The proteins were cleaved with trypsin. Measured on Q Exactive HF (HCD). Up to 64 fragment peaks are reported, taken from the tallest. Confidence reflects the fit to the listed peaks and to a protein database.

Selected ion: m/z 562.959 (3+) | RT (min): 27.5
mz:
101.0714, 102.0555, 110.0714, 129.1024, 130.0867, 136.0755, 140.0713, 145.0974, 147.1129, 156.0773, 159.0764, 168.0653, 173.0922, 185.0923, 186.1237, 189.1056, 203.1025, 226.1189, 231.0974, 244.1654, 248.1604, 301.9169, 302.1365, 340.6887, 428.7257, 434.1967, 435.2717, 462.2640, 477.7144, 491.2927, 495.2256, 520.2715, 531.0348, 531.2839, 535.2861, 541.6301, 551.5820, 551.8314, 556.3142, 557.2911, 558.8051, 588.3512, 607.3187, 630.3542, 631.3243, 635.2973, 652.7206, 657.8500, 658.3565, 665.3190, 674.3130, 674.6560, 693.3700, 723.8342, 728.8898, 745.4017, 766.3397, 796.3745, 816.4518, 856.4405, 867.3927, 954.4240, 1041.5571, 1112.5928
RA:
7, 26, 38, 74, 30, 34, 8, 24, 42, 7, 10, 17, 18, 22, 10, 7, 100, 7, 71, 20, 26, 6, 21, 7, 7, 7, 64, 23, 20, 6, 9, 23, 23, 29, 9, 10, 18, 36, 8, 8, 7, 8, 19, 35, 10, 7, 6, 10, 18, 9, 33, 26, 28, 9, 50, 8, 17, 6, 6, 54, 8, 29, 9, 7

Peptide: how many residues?
17 residues.

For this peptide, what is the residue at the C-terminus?
That is lysine (K).

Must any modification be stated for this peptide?
The answer is yes: deamidation on N13.

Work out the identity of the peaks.
| m/z | ion |
|---|---|
| 147.1129 | y1 |
| 248.1604 | y2 |
| 630.3542 | y6 |
| 856.4405 | y8 |
| 428.7257 | y8^2 |
| 1041.5571 | y10 |
| 1112.5928 | y11 |
| 607.3187 | y12^2 |
| 657.8500 | y13^2 |
| 693.3700 | y14^2 |
| 728.8898 | y15^2 |
| 231.0974 | b2 |
| 302.1365 | b3 |
| 635.2973 | b13^2 |
| 129.1024 | y1-18 |
| 130.0867 | y1-17 |
| 203.1025 | a2 |
| 557.2911 | p-17^3 |
| 102.0555 | E immonium |

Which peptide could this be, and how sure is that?
TEAATTAGKPEPN(deam)AVTK - very likely, 95%